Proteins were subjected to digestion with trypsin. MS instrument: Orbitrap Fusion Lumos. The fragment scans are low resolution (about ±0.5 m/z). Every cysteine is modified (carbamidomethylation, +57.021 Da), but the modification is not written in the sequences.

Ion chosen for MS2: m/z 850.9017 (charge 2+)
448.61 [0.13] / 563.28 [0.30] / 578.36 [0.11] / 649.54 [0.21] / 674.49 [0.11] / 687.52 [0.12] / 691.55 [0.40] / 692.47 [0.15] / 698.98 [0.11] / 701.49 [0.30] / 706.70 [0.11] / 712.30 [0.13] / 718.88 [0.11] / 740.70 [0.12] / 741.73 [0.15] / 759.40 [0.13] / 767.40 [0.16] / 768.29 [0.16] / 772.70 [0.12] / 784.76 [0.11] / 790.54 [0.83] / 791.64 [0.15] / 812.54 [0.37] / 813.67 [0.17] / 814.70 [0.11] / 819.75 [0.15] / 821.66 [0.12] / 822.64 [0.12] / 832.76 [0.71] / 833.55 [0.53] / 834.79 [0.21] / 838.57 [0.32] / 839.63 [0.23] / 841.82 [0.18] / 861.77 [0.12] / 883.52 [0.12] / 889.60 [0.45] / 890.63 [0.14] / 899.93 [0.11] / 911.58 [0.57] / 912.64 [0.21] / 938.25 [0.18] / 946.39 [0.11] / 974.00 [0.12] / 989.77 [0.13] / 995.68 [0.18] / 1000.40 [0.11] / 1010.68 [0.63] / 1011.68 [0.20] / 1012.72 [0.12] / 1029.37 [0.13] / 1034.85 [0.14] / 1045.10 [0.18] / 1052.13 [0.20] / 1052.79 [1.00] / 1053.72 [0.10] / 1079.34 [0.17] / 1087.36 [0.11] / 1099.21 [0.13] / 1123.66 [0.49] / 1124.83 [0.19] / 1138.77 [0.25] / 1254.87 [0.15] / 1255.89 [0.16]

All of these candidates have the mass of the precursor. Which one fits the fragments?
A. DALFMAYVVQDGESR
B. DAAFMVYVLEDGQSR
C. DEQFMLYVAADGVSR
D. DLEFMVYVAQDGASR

Option A. Matches (b and y ions) = 15 for A, 3 for B, 0 for C and 0 for D.

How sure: confident, 99%
Assigned peaks:
- 563.28: y5+
- 691.55: y6+ +Q
- 790.54: y7+ +V
- 889.60: y8+ +V
- 1052.79: y9+ +Y
- 1123.66: y10+ +A
- 1254.87: y11+ +M
- 701.49: y12++ +F
- 578.36: b5+
- 649.54: b6+ +A
- 812.54: b7+ +Y
- 911.58: b8+ +V
- 1010.68: b9+ +V
- 1138.77: b10+ +Q
- 692.47: y6+ iso1
- 791.64: y7+ iso1
- 813.67: b7+ iso1
- 890.63: y8+ iso1
- 912.64: b8+ iso1
- 1011.68: b9+ iso1
- 1053.72: y9+ iso1
- 1124.83: y10+ iso1